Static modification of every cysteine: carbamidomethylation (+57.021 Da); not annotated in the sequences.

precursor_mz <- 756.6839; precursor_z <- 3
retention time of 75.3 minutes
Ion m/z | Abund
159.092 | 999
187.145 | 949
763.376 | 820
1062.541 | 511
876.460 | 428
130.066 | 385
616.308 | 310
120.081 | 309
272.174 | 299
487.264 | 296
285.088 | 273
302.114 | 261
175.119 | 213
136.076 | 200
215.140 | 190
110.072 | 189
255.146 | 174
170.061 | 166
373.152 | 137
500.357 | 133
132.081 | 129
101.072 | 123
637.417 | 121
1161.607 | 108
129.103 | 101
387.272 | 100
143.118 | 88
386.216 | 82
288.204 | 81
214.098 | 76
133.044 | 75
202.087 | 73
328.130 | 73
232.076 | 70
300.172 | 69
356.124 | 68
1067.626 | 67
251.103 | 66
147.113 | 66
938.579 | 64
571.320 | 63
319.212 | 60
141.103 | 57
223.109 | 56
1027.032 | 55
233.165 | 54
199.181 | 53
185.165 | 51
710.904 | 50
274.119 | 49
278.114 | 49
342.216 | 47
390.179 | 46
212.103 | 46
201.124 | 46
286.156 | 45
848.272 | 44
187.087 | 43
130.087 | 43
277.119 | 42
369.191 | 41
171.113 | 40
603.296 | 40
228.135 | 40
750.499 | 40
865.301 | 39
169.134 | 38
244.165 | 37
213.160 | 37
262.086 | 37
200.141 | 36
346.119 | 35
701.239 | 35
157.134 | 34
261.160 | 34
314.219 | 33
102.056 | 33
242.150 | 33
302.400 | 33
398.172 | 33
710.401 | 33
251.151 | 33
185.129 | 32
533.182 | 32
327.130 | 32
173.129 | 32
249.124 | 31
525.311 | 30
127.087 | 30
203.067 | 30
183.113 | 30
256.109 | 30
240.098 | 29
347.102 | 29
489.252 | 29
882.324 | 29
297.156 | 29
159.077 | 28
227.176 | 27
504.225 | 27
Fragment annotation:
* 175.12 = y(1) +R
* 272.17 = y(2) +P
* 386.22 = y(3) +N
* 487.26 = y(4) +T
* 616.31 = y(5) +E
* 763.38 = y(6) +F
* 876.46 = y(7) +L
* 1062.54 = y(8) +W
* 1161.61 = y(9) +V
* 302.11 = b(2) +WD
* 373.15 = b(3) +A
* 533.18 = b(4) +C
* 865.30 = b(7) +ANM(+15.99)
* 255.15 = y(2)-NH3
* 369.19 = y(3)-NH3
* 701.24 = b(6)-NH3
* 848.27 = b(7)-NH3
* 274.12 = a(2)
* 212.10 = internal NP
* 232.08 = internal AC
* 233.17 = internal LF-CO
* 249.12 = internal FE-CO
* 261.16 = internal LF
* 262.09 = internal NM(+15.99)
* 277.12 = internal FE
* 286.16 = internal VW
* 300.17 = internal WL
* 314.22 = internal K(+114.04)V-CO
* 342.22 = internal K(+114.04)V
* 346.12 = internal CAN
* 347.10 = internal DAC
* 390.18 = internal M(+15.99)K(+114.04)
* 489.25 = internal M(+15.99)K(+114.04)V
* 504.23 = internal NM(+15.99)K(+114.04)
* 603.30 = internal NM(+15.99)K(+114.04)V
* 102.06 = imm(E)
* 120.08 = imm(F)
* 133.04 = imm(C(cam))
* 159.09 = imm(W)
Candidate peptides: {"WDACANM(+15.99)K(+114.04)VWLFETNPR": "near certain"}
Formula: C100H146N28O29S2
Mass error: +2.1 ppm
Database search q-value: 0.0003
Protein: Lysophospholipid acyltransferase 5 (LPCAT3, Q6P1A2)
Protein positions: 313-329
Protein's organism: Homo sapiens
Neutral mass: 2267.030 Da
Residues whose order the peaks leave open: W1-D2, A5-M7

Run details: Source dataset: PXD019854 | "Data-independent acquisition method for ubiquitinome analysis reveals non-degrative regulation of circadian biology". Sample: Homo sapiens. Experimental condition: strain: U2OS; material: cells; treatment: MG132 (proteasome inhibitor); dose: 10 µM; time: 4 h; medium: DMEM with 10% fetal bovine serum; extract: diGly (K-ε-GG) antibody enrichment; fraction: pool P2. For digestion, trypsin was used. The spectra come from Q Exactive, and fragmentation was by HCD.